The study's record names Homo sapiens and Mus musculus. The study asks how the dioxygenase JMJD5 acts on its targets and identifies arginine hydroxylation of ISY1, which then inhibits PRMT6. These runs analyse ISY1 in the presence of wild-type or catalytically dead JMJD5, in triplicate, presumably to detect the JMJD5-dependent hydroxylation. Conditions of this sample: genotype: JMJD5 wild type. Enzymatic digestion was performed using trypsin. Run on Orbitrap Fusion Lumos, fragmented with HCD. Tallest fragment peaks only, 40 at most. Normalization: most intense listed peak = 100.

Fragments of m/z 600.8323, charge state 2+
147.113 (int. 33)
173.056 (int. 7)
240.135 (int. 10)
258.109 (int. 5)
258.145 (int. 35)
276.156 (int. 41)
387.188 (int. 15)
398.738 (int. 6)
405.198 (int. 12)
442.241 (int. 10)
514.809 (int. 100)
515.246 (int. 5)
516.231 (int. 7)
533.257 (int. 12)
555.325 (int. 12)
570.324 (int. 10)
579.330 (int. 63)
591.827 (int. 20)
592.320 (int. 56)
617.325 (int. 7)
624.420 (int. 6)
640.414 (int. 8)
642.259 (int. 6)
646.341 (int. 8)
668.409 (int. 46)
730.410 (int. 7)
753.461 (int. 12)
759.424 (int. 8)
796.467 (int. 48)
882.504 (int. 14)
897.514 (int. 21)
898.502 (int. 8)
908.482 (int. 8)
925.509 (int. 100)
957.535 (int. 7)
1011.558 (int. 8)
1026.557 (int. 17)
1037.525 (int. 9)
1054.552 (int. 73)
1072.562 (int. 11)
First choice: [+43.0058]-EIRLIQEEK, highly likely
PTMs: carbamylation on the N-terminus
Molecular formula: C51H89N15O18
Monoisotopic mass: 1199.6510 Da
Precursor mass error: -0.8 ppm
Intensity explained: 82%
Bonds covered: 7 of 8
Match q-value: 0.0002
Measured neutral mass: 1199.650 Da
Stretches of unproven order: I2-R3
Matched peaks: 147.11 (y1), 173.06 (b1), 258.11 (int QE), 258.15 (a2), 276.16 (y2), 387.19 (y3-18), 398.74 (b6^2), 405.20 (y3), 442.24 (b3), 514.81 (y8^2), 515.25 (y4-18), 516.23 (y4-17), 533.26 (y4), 555.33 (b4), 591.83 (prec-18^2), 592.32 (prec-17^2), 640.41 (a5), 646.34 (y5), 668.41 (b5), 759.42 (y6), 796.47 (b6), 897.51 (y7-18), 898.50 (y7-17), 908.48 (b7-17), 925.51 (b7), 1026.56 (a8), 1037.53 (b8-17), 1054.55 (b8)